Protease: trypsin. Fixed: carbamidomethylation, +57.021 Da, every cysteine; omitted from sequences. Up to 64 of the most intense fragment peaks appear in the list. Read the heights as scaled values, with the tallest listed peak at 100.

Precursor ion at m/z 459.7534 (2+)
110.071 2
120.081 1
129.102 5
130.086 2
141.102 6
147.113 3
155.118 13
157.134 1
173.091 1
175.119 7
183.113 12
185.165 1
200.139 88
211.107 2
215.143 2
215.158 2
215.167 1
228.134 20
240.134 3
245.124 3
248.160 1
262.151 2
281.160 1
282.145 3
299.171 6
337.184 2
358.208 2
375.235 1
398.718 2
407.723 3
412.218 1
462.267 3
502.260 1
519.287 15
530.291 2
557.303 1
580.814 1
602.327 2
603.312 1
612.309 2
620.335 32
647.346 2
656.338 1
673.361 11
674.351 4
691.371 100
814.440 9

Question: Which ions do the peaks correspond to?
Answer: {"y1 +R": 175.119, "y2 +S": 262.151, "y3 +L": 375.235, "y4 +S": 462.267, "y5 +G": 519.287, "y6 +T": 620.335, "y7 +A": 691.371, "b2 +NI": 228.134, "b3 +A": 299.171, "y2-NH3": 245.124, "y3-NH3": 358.208, "y5-NH3": 502.260, "y6-H2O": 602.327, "y6-NH3": 603.312, "y7-H2O": 673.361, "y7-NH3": 674.351, "y7-H2O^2+": 337.184, "b2-NH3": 211.107, "b3-H2O": 281.160, "b3-NH3": 282.145, "a2": 200.139, "internal AT": 173.091}

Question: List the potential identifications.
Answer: NIATGSLSR
Probability correct: 99%

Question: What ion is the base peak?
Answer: Peak at m/z 691.371, assigned y7: the last 7 residues (ATGSLSR), charge 1+.

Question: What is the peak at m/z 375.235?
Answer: Ion y3 is the peak at m/z 375.235: the last 3 residues (LSR), charge 1+.

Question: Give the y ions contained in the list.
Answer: y1, y2, y3, y4, y5, y6 and y7.

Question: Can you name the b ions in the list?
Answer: b2 and b3.